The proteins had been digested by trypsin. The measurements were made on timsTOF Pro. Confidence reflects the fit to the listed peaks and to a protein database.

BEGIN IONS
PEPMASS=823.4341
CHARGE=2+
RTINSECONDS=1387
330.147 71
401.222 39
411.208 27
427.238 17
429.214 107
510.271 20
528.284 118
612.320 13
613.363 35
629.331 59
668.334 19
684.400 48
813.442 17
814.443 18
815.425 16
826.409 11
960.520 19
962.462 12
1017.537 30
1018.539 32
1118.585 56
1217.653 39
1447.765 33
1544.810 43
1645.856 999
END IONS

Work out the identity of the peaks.
b(3) 330.147, a(4) 401.222, b(4)-18 411.208, internal PMVV 427.238, b(4) 429.214, b(5)-18 510.271, b(5) 528.284, y(5) 613.363, b(6) 629.331, b(7)-18 668.334, y(6) 684.400, y(7) 813.442, y(7) M+1 814.443, y(8) 960.520, b(9) 962.462, y(9) 1017.537, y(9) M+1 1018.539, y(10) 1118.585, y(11) 1217.653, y(13) 1447.765, y(14) 1544.810, prec 1645.856

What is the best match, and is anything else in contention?
TPMVVTGFEAPDLLR
ID confidence: near certain

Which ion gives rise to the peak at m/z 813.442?
m/z 813.442, ion y(7), the last 7 residues (EAPDLLR), charge 1+.

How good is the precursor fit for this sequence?
The theoretical value, m/z 823.4345, yields a relative error of -0.5 ppm.

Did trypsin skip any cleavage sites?
None.